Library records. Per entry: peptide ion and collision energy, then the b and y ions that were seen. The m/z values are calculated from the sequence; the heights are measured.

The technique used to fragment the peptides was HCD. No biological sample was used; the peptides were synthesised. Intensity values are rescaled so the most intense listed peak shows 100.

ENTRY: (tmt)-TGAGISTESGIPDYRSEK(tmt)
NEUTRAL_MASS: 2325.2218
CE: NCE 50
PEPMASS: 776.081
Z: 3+
m/z|height|label
253.163|2.0|y2++
331.218|27.0|b1
374.729|2.0|y4++
376.276|33.0|y1
388.239|34.0|b2
456.261|24.0|y5++
459.276|41.0|b3
505.318|12.0|y2
516.298|100.0|b4
592.350|33.0|y3
629.382|31.0|b5
716.414|20.0|b6
748.451|1.0|y4
755.391|15.0|y11++
817.462|6.0|b7
911.515|19.0|y5
946.504|8.0|b8
1033.536|5.0|b9
1090.558|5.0|b10
1123.594|3.0|y7
END

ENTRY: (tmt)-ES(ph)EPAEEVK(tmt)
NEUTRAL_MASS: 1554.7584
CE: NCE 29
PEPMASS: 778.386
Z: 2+
m/z|height|label
359.213|49.0|b1
376.276|65.0|y1
475.344|33.0|y2
526.211|27.0|b2
604.387|25.0|y3
655.254|33.0|b3
733.429|11.0|y4
752.307|3.0|b4
804.466|5.0|y5
823.344|4.0|b5
901.519|100.0|y6
952.386|7.0|b6
1030.562|29.0|y7
1081.429|5.0|b7
1180.497|6.0|b8
1197.560|4.0|y8
END

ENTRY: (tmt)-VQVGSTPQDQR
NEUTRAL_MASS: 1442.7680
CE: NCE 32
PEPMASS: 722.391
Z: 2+
m/z|height|label
175.119|7.0|y1
303.178|100.0|y2
329.239|20.0|b1
418.204|2.0|y3
457.297|18.0|b2
556.366|12.0|b3
613.387|5.0|b4
643.316|7.0|y5
744.363|2.0|y6
801.467|22.0|b6
831.396|3.0|y7
888.417|16.0|y8
987.485|10.0|y9
1026.578|4.0|b8
1115.544|17.0|y10
1141.605|57.0|b9
1269.664|4.0|b10
END

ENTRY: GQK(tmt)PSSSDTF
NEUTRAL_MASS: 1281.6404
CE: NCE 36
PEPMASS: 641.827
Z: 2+
m/z|height|label
166.086|25.0|y1
186.087|6.0|b2
267.134|22.0|y2
407.735|2.0|b6++
543.345|100.0|b3
559.288|2.0|b9++
727.430|13.0|b5
740.310|13.0|y7
814.462|13.0|b6
901.494|8.0|b7
1016.521|25.0|b8
1097.568|7.0|y8
1117.569|3.0|b9
END

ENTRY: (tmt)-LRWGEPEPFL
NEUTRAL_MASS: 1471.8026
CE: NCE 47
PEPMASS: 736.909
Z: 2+
m/z|height|label
132.102|8.0|y1
279.170|100.0|y2
343.254|62.5|b1
376.223|42.0|y3
436.253|95.5|b5++
484.779|78.4|b6++
499.355|45.5|b2
549.301|42.0|b7++
597.827|13.6|b8++
671.361|4.5|b9++
742.456|21.6|b4
871.499|62.5|b5
968.552|6.8|b6
1097.594|21.6|b7
END

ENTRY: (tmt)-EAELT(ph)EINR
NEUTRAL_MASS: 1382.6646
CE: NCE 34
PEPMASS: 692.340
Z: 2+
m/z|height|label
175.119|100.0|y1
289.162|24.0|y2
359.213|60.0|b1
402.246|82.0|y3
430.250|27.0|b2
531.289|56.0|y4
559.292|66.0|b3
672.377|36.0|b4
1095.517|9.0|b7
END

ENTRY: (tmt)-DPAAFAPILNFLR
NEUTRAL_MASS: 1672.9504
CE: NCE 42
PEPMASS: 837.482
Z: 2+
m/z|height|label
175.119|35.0|y1
288.203|6.0|y2
345.197|100.0|b1
435.271|4.0|y3
442.250|8.0|b2
513.287|14.0|b3
549.314|4.0|y4
584.324|33.0|b4
662.398|3.0|y5
731.393|23.0|b5
775.482|4.0|y6
802.430|35.0|b6
872.535|21.0|y7
943.572|14.0|y8
1012.567|8.0|b8
1090.641|10.0|y9
1161.678|9.0|y10
1232.715|5.0|y11
1329.768|91.0|y12
END

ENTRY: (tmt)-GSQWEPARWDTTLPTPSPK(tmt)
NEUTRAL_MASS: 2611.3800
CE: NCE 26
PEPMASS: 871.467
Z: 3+
m/z|height|label
237.168|4.0|y2++
280.684|1.0|y3++
287.192|8.0|b1
329.210|15.0|y4++
374.224|8.0|b2
376.276|13.0|y1
379.734|4.0|y5++
428.260|6.0|y6++
473.328|100.0|y2
484.803|3.0|y7++
502.282|18.0|b3
560.361|13.0|y3
571.301|14.0|b8++
657.413|92.0|y4
664.341|3.0|b9++
688.362|14.0|b4
721.854|70.0|b10++
758.461|13.0|y5
772.378|8.0|b11++
817.404|62.0|b5
822.902|30.0|b12++
849.972|1.0|y13++
855.514|76.0|y6
879.444|46.0|b13++
898.499|34.0|y14++
914.457|2.0|b6
927.970|7.0|b14++
963.020|4.0|y15++
968.598|9.0|y7
978.494|22.0|b15++
985.494|6.0|b7
1027.021|1.0|b16++
1056.060|5.0|y16++
1069.646|4.0|y8
1070.537|9.0|b17++
1119.063|1.0|b18++
1120.089|3.0|y17++
1141.595|2.0|b8
1170.693|16.0|y9
1442.701|6.0|b10
1471.799|2.0|y11
1644.797|2.0|b12
1757.881|7.0|b13
1955.981|3.0|b15
END

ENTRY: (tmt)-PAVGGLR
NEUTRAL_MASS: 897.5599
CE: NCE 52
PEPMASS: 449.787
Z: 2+
m/z|height|label
175.119|100.0|y1
398.260|66.0|b2
402.246|5.0|y4
497.328|15.0|b3
501.314|4.0|y5
554.350|19.0|b4
572.352|6.0|y6
611.371|11.0|b5
END

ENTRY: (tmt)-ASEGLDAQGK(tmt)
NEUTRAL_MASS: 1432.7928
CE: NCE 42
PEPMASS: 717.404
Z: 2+
m/z|height|label
301.207|64.0|b1
376.276|44.0|y1
388.239|35.0|b2
433.297|53.0|y2
517.282|35.0|b3
561.356|23.0|y3
574.303|39.0|b4
632.393|64.0|y4
687.387|23.0|b5
747.420|23.0|y5
802.414|100.0|b6
873.452|13.0|b7
917.525|17.0|y7
1001.510|20.0|b8
1133.600|14.0|y9
END

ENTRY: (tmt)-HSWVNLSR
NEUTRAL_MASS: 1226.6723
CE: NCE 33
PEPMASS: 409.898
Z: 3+
m/z|height|label
175.119|17.0|y1
184.118|7.0|b1++
227.634|9.0|b2++
262.151|17.0|y2
320.674|33.0|b3++
367.229|42.0|b1
370.208|2.0|b4++
375.235|23.0|y3
427.230|1.0|b5++
454.261|65.0|b2
489.278|100.0|y4
588.346|51.0|y5
640.340|22.0|b3
739.409|3.0|b4
774.426|3.0|y6
853.452|2.0|b5
END

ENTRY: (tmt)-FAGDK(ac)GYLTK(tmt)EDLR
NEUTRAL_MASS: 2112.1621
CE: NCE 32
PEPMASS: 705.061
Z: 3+
m/z|height|label
175.119|8.0|y1
288.203|100.0|y2
377.239|8.0|b1
403.230|3.0|y3
424.229|3.0|b6++
448.276|5.0|b2
552.335|2.0|y7++
620.324|19.0|b4
662.377|3.0|y9++
747.430|24.0|y10++
790.430|4.0|b5
791.456|5.0|b10++
833.454|5.0|y12++
847.451|6.0|b6
855.977|3.0|b11++
868.973|10.0|y13++
913.490|93.0|b12++
970.032|4.0|b13++
1010.514|3.0|b7
END